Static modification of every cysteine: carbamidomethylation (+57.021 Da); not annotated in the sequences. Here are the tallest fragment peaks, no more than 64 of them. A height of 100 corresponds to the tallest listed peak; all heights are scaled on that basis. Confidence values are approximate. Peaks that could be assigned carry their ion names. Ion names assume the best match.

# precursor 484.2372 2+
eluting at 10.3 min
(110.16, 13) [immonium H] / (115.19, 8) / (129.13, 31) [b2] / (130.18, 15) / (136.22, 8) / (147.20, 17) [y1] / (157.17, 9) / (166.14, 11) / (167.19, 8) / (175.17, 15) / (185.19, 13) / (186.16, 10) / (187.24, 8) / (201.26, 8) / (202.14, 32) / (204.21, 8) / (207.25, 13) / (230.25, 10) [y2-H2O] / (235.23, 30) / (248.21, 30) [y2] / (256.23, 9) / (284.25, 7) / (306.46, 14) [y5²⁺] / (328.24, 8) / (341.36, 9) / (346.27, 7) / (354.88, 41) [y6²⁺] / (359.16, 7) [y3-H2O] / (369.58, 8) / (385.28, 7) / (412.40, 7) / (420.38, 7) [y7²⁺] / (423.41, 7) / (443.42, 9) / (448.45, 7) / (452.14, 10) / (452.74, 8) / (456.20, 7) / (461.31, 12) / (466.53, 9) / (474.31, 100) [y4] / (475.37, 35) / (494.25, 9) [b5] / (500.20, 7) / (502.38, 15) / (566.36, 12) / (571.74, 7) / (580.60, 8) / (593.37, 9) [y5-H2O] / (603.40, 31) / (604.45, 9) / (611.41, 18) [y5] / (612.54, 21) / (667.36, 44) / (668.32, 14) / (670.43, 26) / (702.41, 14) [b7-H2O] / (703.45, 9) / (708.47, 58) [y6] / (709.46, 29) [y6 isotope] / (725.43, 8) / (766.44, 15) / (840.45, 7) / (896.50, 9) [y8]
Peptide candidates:
#1 AGMPHPETK	99%
PTMs: none
Elemental formula: C41H66N12O13S
Calculated mass: 966.4593 Da
Mass error: +0.6 ppm
Backbone bonds with an ion: 7 of 8
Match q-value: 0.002
Protein match: Bifunctional 3'-phosphoadenosine 5'-phosphosulfate synthase 2 (PAPSS2, O95340)
Protein's organism: Homo sapiens
Neutral mass: 966.460 Da
Peptide ends: one end was not made by the enzyme

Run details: In terms of species, the sample is from Homo sapiens. Protease: trypsin. For these measurements the instrument was Orbitrap Fusion and fragmentation was done by HCD. Fragment tolerance: 0.5 m/z.